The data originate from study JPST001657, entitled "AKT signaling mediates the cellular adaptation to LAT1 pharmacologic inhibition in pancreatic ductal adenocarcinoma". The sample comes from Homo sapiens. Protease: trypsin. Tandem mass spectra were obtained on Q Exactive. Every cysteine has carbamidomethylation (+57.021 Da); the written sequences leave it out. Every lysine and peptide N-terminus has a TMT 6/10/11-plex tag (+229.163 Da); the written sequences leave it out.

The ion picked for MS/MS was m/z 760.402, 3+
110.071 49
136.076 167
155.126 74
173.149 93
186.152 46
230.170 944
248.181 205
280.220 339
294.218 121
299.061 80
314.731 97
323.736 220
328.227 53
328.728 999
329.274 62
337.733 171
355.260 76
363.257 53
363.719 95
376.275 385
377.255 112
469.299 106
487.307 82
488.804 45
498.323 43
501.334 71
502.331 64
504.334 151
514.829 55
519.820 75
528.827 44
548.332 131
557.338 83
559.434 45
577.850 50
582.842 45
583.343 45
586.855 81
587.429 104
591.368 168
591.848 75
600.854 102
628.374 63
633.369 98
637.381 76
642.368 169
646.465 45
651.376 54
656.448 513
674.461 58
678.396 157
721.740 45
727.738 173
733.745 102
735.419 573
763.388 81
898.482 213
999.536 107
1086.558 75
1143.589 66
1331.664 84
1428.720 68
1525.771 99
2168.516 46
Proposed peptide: KS[Phospho]PPSTGSTYGSSQK - 99%
Theoretical neutral mass: 2278.1815 Da
Bond coverage: 13 of 14
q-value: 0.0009
Source protein: Thyroid hormone receptor-associated protein 3 (THRAP3, Q9Y2W1)
Position in protein: 319-333
Precursor neutral mass: 2278.184 Da
Fragment annotation: 136.08 [imm. Y] | 230.17 [cleaved tag] | 294.22 [b1++] | 328.73 [b2-H3PO4++] | 376.28 [y1] | 377.26 [b3-H3PO4++] | 469.30 [b5-H3PO4++] | 487.31 [y2-NH3] | 504.33 [y2] | 519.82 [b6-H3PO4++] | 548.33 [b7-H3PO4++] | 559.43 [a1] | 587.43 [b1] | 591.37 [y3] | 591.85 [b8-H3PO4++] | 642.37 [b9-H3PO4++] | 656.45 [b2-H3PO4] | 678.40 [y4] | 727.74 [precursor-H3PO4+++] | 735.42 [y5] | 763.39 [y13++] | 898.48 [y6] | 999.54 [y7] | 1086.56 [y8] | 1143.59 [y9] | 1331.66 [y11] | 1428.72 [y12] | 1525.77 [y13]